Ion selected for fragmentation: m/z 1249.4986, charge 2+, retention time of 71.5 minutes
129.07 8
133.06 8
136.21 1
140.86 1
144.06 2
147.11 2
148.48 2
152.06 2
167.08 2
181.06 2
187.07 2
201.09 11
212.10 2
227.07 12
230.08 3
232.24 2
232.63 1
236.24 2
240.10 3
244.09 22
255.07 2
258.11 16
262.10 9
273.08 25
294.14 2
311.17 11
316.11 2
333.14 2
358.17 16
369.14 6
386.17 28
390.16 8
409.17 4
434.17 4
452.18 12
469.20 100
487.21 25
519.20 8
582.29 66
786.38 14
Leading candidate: [+43.0058]-DNLTLWTSDSAGEEC[+57.0215]DAAEGAEN
How sure: tentative, 40%
Precursor neutral mass: 2496.983 Da
Peak assignments:
y1: 133.06
y2: 262.10
y3: 333.14
y4: 390.16
y5: 519.20
b2: 273.08
b3: 386.17
b4: 487.21
b6: 786.38
y2-H2O: 244.09
y3-NH3: 316.11
b2-H2O: 255.07
b3-NH3: 369.14
b4-H2O: 469.20
b5-H2O: 582.29
a3: 358.17
internal AG: 129.07
internal GE: 187.07
internal AE: 201.09
internal AGE-H2O: 240.10
internal AGE: 258.11

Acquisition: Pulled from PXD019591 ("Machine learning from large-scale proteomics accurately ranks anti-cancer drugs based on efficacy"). Taxonomy: Homo sapiens. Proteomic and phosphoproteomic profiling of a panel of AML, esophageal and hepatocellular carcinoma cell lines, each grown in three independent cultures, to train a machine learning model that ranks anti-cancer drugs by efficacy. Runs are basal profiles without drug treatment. Conditions of this sample: material: cancer cell line. Enzyme: trypsin. Run on Q Exactive Plus.